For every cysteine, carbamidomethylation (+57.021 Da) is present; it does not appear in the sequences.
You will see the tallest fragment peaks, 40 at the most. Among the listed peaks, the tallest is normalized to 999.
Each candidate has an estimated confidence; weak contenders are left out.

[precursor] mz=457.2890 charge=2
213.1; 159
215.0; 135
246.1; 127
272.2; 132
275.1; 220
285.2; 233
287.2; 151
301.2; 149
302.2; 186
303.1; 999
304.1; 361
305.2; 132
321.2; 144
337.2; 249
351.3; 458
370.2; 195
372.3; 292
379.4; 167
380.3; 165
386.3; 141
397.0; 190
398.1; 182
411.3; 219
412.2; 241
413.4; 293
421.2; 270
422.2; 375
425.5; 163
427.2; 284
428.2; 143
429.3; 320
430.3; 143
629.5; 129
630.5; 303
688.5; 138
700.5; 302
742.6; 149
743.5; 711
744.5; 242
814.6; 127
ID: VALEILQK (confident)
Mods: none | Theoretical neutral mass: 912.5644 Da | Error: -1.1 ppm | Intensity explained: 23% | Backbone bonds with an ion: 5 of 7 | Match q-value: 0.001 | Protein: Uncharacterized protein (TCDM_08028, V5BD50) | Organism: Trypanosoma cruzi
Peak annotations: 275.1 [y2] | 372.3 [y6^2] | 413.4 [b4] | 630.5 [y5] | 743.5 [y6] | 744.5 [y6 isotope] | 814.6 [y7]

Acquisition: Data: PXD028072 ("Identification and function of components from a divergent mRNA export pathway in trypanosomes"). Sampled organism(s): Trypanosoma cruzi Dm28c. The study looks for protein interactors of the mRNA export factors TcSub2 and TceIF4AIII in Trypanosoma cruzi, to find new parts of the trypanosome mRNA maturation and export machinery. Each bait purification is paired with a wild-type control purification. Conditions of this sample: strain: Dm28c; treatment: pull-down bait TceIF4AIII. The protease used was trypsin. The experiment used LTQ Orbitrap XL ETD as its mass spectrometer. MS2 resolution: low (0.5 m/z tolerance).